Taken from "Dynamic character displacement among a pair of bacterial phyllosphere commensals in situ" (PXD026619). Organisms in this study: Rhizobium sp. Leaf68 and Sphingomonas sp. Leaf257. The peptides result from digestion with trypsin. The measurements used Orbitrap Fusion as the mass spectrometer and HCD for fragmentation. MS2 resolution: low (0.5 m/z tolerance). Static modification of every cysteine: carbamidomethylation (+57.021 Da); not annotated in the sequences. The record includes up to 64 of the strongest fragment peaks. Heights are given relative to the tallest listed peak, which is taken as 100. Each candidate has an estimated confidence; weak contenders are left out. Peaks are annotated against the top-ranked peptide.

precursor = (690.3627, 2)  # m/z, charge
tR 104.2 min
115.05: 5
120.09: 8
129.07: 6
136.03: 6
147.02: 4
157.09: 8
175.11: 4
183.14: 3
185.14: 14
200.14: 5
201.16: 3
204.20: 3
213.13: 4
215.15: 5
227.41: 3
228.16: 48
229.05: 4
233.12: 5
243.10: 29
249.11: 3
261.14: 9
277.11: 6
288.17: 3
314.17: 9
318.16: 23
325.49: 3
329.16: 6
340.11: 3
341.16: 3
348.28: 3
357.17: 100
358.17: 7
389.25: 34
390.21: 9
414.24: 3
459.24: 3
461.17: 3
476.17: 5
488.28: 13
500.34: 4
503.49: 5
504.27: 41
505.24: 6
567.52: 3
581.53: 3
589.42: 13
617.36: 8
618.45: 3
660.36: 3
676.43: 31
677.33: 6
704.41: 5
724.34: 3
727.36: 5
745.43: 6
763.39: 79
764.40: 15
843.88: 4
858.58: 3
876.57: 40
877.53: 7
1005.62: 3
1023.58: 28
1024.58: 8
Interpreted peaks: 147.02 y_1 | 204.20 y_2 | 261.14 y_3 | 318.16 y_4 | 389.25 y_5 | 488.28 y_6 | 589.42 y_7 | 676.43 y_8 | 763.39 y_9 | 876.57 y_10 | 1023.58 y_11 | 115.05 b_1 | 228.16 b_2 | 357.17 b_3 | 504.27 b_4 | 617.36 b_5 | 704.41 b_6 | 129.07 y_1-H2O | 243.10 y_3-H2O | 745.43 y_9-H2O | 858.58 y_10-H2O | 1005.62 y_11-H2O | 200.14 a_2 | 329.16 a_3 | 120.09 imm F | 358.17 b_3+i | 390.21 y_5+i | 505.24 b_4+i | 618.45 b_5+i | 677.33 y_8+i | 764.40 y_9+i | 877.53 y_10+i | 1024.58 y_11+i
Suggested sequence: (+43.01)-ALEFISSTVAGGGK
Certainty: 0.90
Mods: carbamylation on the N-terminus
Molecular formula: C60H98N16O21
Mass error: +1.2 ppm
Backbone bonds with an ion: 13 of 13
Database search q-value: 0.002